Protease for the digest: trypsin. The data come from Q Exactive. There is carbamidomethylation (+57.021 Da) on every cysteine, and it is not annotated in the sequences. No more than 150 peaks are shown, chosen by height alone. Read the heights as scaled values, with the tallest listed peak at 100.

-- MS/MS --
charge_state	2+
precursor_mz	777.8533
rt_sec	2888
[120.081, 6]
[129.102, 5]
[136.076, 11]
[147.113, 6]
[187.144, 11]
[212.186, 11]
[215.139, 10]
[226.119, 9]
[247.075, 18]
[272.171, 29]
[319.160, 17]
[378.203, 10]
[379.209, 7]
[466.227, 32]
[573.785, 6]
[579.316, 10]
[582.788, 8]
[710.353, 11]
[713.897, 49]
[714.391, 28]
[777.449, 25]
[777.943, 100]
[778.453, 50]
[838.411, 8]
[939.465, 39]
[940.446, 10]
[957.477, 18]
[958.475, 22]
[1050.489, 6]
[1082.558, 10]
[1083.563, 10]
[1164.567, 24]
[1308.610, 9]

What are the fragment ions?
147.113 -> y1 +K; 319.160 -> y3 +GD; 466.227 -> y4 +F; 579.316 -> y5 +I; 710.353 -> y6 +M; 838.411 -> y7 +Q; 939.465 -> y8 +T; 1164.567 -> y10 +PQ; 582.788 -> y10++; 1308.610 -> y12 +SG; 247.075 -> b2 +MD; 129.102 -> y1-H2O; 1050.489 -> y9-NH3; 573.785 -> y10-H2O++; 226.119 -> internal PQ; 120.081 -> immonium F

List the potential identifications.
{"MDSGPQTQMIFGDK": "99%"}

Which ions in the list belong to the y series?
y1, y3, y4, y5, y6, y7, y8, y10 and y12.

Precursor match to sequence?
Theory gives m/z 777.8500; the error is then +4.3 ppm.

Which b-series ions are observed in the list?
b2.